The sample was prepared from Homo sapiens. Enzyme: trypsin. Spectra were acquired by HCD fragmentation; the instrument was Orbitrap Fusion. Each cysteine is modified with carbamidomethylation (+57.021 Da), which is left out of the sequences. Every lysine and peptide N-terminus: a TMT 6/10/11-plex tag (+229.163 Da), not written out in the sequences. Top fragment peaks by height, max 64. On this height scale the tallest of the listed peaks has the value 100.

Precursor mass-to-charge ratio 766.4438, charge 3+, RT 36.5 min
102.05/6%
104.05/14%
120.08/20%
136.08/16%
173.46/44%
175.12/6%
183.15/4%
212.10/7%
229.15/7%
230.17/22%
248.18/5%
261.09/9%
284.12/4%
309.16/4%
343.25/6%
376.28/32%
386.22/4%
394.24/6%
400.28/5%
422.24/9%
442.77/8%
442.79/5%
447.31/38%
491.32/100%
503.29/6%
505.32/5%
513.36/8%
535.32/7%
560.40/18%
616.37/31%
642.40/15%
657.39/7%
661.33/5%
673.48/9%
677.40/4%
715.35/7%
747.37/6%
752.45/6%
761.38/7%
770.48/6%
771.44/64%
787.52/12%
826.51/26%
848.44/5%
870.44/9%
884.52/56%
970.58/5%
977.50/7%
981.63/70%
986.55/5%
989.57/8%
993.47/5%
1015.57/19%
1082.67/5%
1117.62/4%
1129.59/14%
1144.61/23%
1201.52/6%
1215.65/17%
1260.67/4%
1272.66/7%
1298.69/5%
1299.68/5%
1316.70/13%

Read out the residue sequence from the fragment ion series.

The 3+ precursor at m/z 766.4438 corresponds to a neutral mass of 2296.310 Da.

y series read C-terminus first; origin at water plus a proton (19.018):
y1 376.28: +357.26 = K(+229.16)
y2 447.31: +71.03 = A
y3 560.40: +113.09 = L/I
y4 673.48: +113.08 = L/I
y5 787.52: +114.04 = N
y7 981.63: +194.11 = perhaps P + P
y8 1082.67: +101.04 = T
Remainder from the last y ion to MH+: 1214.65 = residues left unassigned

From the N-terminus, the b series, with one proton (1.007) as its origin:
b2 400.28: +399.27 = a gap, perhaps A + V, or G + L/I, after taking off the terminal +229.16
b3 513.36: +113.08 = L/I
b4 642.40: +129.04 = E
b5 771.44: +129.04 = E
b7 1015.57: +244.13 = a gap, perhaps F + P, or L/I + M
b8 1144.61: +129.04 = E
b9 1215.65: +71.04 = A
b10 1316.70: +101.05 = T

Reading, N- to C-terminus: [399.27]LEE[244.13]EAT[194.11]NLLAK (unresolved stretches are given as masses). L = Leu or Ile.

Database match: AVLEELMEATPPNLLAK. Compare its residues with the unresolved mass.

- (+229.16)-AV: calculated 399.268, observed 399.27
- LM: calculated 244.125, observed 244.13
- PP: calculated 194.106, observed 194.11
The peptide's calculated mass is 2296.312 Da.

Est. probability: 0.99
Assignments: 376.28 y1, 447.31 y2, 560.40 y3, 673.48 y4, 787.52 y5, 442.79 y6^2+, 981.63 y7, 491.32 y7^2+, 1082.67 y8, 400.28 b2, 513.36 b3, 642.40 b4, 771.44 b5, 1015.57 b7, 1144.61 b8, 1215.65 b9, 1316.70 b10, 1298.69 b10-H2O, 212.10 internal-PN, 261.09 internal-ME, 309.16 internal-PPN, 422.24 internal-PPNL, 535.32 internal-PPNLL, 102.05 imm. E, 104.05 imm. M, 230.17 tag ion, 1299.68 b10-H2O 13C